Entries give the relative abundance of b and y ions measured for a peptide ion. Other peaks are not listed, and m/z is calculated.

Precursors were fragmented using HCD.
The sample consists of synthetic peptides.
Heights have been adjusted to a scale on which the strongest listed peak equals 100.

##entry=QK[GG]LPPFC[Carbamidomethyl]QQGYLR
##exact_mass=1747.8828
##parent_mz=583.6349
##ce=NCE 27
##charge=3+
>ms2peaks
175.119,15 "y_1+"
288.203,11 "y_2+"
291.174,25 "b_4++"
318.677,1 "y_5++"
339.700,38 "b_5++"
371.204,9 "b_2+"
382.706,4 "y_6++"
413.235,14 "b_6++"
451.266,10 "y_3+"
462.721,22 "y_7++"
484.288,36 "b_3+"
493.250,14 "b_7++"
508.288,100 "y_4+"
557.279,7 "b_8++"
581.341,13 "b_4+"
584.782,8 "y_9++"
621.308,6 "b_9++"
633.308,46 "y_10++"
636.346,86 "y_5+"
649.819,2 "b_10++"
678.393,2 "b_5+"
689.850,4 "y_11++"
731.351,3 "b_11++"
764.405,87 "y_6+"
825.462,39 "b_6+"
924.436,61 "y_7+"
985.492,11 "b_7+"
1071.504,10 "y_8+"
1113.551,5 "b_8+"
1168.557,4 "y_9+"

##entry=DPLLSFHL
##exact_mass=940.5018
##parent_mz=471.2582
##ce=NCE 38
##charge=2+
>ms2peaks
132.102,3 "y_1+"
213.087,38 "b_2+"
269.161,100 "y_2+"
326.171,20 "b_3+"
413.745,2 "y_7++"
416.229,14 "y_3+"
439.255,3 "b_4+"
503.261,27 "y_4+"
616.345,23 "y_5+"
729.429,10 "y_6+"

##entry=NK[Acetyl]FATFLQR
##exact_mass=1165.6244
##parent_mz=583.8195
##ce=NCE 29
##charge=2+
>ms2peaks
175.119,8 "y_1+"
285.156,63 "b_2+"
303.178,4 "y_2+"
416.262,6 "y_3+"
432.224,15 "b_3+"
526.798,5 "y_8++"
563.330,10 "y_4+"
664.378,21 "y_5+"
735.415,50 "y_6+"
864.461,4 "b_7+"
882.483,100 "y_7+"

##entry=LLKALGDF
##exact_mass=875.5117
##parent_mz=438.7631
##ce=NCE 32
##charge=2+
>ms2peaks
166.086,100 "y_1+"
227.175,13 "b_2+"
281.113,20 "y_2+"
338.135,8 "y_3+"
355.270,5 "b_3+"
426.307,25 "b_4+"
451.219,9 "y_4+"
522.256,8 "y_5+"
539.392,10 "b_5+"
596.413,6 "b_6+"
650.351,79 "y_6+"
711.440,17 "b_7+"
763.435,48 "y_7+"

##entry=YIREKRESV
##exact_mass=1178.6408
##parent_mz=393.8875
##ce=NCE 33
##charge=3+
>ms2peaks
118.086,6 "y_1+"
205.118,3 "y_2+"
277.155,2 "b_2+"
423.751,5 "b_6++"
433.256,3 "b_3+"
452.254,28 "y_7++"
488.272,7 "b_7++"
490.262,4 "y_4+"
508.796,100 "y_8++"
531.788,10 "b_8++"
562.298,4 "b_4+"
618.357,5 "y_5+"
690.393,2 "b_5+"
747.400,7 "y_6+"

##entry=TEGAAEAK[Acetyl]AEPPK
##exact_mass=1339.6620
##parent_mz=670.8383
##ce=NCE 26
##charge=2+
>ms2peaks
231.098,53 "b_2+"
244.166,11 "y_2+"
288.119,30 "b_3+"
341.218,100 "y_3+"
359.156,19 "b_4+"
430.193,10 "b_5+"
470.261,8 "y_4+"
541.298,16 "y_5+"
630.273,9 "b_7+"
711.404,15 "y_6+"
782.441,35 "y_7+"
800.378,9 "b_8+"
911.483,42 "y_8+"
982.520,53 "y_9+"
1000.458,19 "b_10+"
1053.557,8 "y_10+"
1110.579,68 "y_11+"

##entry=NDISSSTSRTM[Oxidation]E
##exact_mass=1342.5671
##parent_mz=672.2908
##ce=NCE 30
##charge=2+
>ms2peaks
230.077,100 "b_2+"
295.096,3 "y_2+"
343.161,38 "b_3+"
396.144,4 "y_3+"
430.193,9 "b_4+"
501.214,1 "y_9++"
552.245,4 "y_4+"
557.756,2 "y_10++"
639.277,12 "y_5+"
740.324,16 "y_6+"
827.356,22 "y_7+"
914.388,40 "y_8+"
948.438,5 "b_9+"
1001.420,97 "y_9+"
1049.486,2 "b_10+"
1114.505,10 "y_10+"